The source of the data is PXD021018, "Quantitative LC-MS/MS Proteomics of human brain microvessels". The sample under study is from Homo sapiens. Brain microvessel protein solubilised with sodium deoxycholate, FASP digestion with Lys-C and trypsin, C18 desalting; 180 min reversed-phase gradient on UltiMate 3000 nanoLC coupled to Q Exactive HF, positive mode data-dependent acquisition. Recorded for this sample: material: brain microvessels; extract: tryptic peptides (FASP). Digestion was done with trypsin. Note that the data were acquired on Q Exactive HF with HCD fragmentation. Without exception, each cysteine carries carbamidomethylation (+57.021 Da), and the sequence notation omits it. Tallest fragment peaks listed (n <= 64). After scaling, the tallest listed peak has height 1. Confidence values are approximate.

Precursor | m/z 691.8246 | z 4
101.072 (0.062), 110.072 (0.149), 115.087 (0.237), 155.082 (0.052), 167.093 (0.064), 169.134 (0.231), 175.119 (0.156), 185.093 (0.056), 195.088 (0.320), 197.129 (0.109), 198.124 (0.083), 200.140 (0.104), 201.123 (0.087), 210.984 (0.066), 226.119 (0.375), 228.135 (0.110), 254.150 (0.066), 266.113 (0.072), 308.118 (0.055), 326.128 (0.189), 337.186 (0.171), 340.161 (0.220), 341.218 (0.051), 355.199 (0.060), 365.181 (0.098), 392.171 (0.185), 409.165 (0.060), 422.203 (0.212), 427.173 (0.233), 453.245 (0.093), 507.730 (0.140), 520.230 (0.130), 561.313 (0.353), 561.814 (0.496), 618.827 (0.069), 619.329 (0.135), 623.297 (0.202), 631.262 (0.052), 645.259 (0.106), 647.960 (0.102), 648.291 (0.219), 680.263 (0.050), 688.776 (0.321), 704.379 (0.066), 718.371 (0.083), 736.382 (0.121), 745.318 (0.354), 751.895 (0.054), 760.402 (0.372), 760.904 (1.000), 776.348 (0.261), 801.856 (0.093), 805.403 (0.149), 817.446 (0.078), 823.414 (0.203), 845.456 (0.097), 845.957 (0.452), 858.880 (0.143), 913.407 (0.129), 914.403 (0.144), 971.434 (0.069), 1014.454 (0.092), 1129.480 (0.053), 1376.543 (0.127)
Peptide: GHMTPVLSPQNLLSCDTHQQQGCR, probability 0.99
Calculated mass: 2763.2639 Da
Precursor mass error: +1.9 ppm
Intensity explained: 60%
Bond coverage: 19 of 23
Source protein: Tubulointerstitial nephritis antigen-like (TINAGL1, Q9GZM7)
Species: Homo sapiens
Neutral mass: 2763.269 Da
Cleavage: one end was not made by the enzyme
Stretches of unproven order: G1-H2, P5-V6, P9-Q10, G22-C23
Peak assignments:
  175.119 y1+
  392.171 y3+
  520.230 y4+
  648.291 y5+
  776.348 y6+
  913.407 y7+
  1014.454 y8+
  507.730 y8++
  1129.480 y9+
  645.259 y10++
  1376.543 y11+
  688.776 y11++
  745.318 y12++
  801.856 y13++
  858.880 y14++
  971.434 y16++
  647.960 y16+++
  195.088 b2+
  326.128 b3+
  427.173 b4+
  623.297 b6+
  736.382 b7+
  823.414 b8+
  631.262 y5-NH3+
  680.263 y11-NH3++
  914.403 y15-NH3++
  308.118 b3-H2O+
  409.165 b4-H2O+
  718.371 b7-H2O+
  805.403 b8-H2O+
  167.093 a2+
  169.134 PV-CO internal
  185.093 SP internal
  197.129 PV internal
  198.124 PQ-CO internal
  200.140 NL-CO internal
  201.123 LS internal
  226.119 PQ internal
  228.135 NL internal
  340.161 PQN internal
  341.218 NLL internal
  453.245 PQNL internal
  101.072 immonium Q
  110.072 immonium H